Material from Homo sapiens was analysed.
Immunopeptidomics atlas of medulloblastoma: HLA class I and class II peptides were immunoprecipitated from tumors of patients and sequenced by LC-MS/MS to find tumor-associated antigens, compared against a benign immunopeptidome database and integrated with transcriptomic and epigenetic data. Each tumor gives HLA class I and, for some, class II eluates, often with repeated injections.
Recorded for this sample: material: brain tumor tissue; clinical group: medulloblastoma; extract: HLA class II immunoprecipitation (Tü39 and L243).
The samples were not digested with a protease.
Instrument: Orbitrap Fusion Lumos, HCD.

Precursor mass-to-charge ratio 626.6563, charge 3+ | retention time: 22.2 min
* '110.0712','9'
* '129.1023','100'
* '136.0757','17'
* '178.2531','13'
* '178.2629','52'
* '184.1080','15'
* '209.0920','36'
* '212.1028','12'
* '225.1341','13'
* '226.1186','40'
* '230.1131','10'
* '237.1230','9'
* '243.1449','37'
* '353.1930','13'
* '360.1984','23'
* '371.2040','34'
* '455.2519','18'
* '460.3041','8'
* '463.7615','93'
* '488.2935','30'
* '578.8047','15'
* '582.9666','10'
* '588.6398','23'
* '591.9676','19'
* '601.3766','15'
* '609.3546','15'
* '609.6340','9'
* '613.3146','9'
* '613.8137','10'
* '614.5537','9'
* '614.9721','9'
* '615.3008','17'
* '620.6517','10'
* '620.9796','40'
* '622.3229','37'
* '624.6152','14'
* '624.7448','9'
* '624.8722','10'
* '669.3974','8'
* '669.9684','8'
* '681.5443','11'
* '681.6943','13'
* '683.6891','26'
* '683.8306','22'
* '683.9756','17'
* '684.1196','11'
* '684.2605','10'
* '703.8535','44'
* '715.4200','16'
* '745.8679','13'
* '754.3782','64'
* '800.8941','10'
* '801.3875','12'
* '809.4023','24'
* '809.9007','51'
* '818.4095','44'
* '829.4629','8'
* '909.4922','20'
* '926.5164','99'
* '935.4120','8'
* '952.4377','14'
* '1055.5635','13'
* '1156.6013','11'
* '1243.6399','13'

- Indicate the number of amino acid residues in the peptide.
  Its length is 16 residues.

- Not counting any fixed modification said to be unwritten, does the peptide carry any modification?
  Nope.

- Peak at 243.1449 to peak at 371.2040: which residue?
  Spacing 128.0591 -> glutamine (Q), residue mass 128.0586.

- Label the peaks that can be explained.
  360.1984: y3, 488.2935: y4, 601.3766: y5, 715.4200: y6, 829.4629: y7, 926.5164: y8, 463.7615: y8^2+, 1055.5635: y9, 1156.6013: y10, 578.8047: y10^2+, 1243.6399: y11, 622.3229: y11^2+, 703.8535: y12^2+, 754.3782: y13^2+, 818.4095: y14^2+, 588.6398: y15^3+, 243.1449: b2, 371.2040: b3, 952.4377: b8, 909.4922: y8-NH3, 455.2519: y8-NH3^2+, 613.3146: y11-H2O^2+, 613.8137: y11-NH3^2+, 745.8679: y13-NH3^2+, 809.4023: y14-H2O^2+, 809.9007: y14-NH3^2+, 225.1341: b2-H2O, 226.1186: b2-NH3, 353.1930: b3-H2O, 935.4120: b8-NH3, 620.6517: parent-H2O^3+, 620.9796: parent-NH3^3+, 184.1080: PN-CO internal, 212.1028: PN internal, 230.1131: QT internal, 136.0757: Y immonium

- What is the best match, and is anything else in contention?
  NKQTYSTEPNNLKARN (confident, 99%)